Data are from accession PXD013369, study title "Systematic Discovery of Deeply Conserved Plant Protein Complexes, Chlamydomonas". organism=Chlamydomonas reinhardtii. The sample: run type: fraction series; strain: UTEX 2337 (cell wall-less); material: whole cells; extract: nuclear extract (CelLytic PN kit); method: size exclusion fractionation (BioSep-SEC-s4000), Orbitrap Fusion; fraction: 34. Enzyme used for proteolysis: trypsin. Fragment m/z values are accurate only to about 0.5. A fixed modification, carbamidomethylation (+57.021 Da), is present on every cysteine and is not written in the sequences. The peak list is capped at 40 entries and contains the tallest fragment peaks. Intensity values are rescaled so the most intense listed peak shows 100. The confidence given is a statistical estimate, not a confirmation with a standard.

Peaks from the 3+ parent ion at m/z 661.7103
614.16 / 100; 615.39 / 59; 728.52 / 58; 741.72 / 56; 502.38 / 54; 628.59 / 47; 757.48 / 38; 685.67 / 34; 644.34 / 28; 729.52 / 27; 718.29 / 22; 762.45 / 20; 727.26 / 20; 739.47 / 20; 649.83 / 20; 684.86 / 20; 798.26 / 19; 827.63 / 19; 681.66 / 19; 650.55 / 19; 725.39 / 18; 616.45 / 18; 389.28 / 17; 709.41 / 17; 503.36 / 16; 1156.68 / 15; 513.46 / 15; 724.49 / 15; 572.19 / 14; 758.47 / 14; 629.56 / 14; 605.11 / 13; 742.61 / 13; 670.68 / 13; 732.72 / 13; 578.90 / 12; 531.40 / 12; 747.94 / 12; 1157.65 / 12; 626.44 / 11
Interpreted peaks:
389.28  y4
502.38  y5 +I
615.39  y6 +L
728.52  y7 +L
827.63  y8 +V
614.16  y12++
670.68  y13++ +L
727.26  y14++ +L
531.40  b6
644.34  b7 +L
757.48  b8 +L
513.46  b11++ +PNG
1156.68  b12 +M
578.90  b12++
628.59  b13++ +V
684.86  b14++ +L
741.72  b15++ +L
798.26  b16++ +I
626.44  b7-H2O
739.47  b8-H2O
758.47  b8 isotope
1157.65  b12 isotope
Peptide: VSGTSVLLPNGMVLLINGAK [0.90]
Modifications: none
Error: -7.2 ppm
Intensity explained: 67%
Bond coverage: 9 of 19
Observed mass: 1982.109 Da
Residues the ladder does not order: V1-V6, P9-G11, N17-K20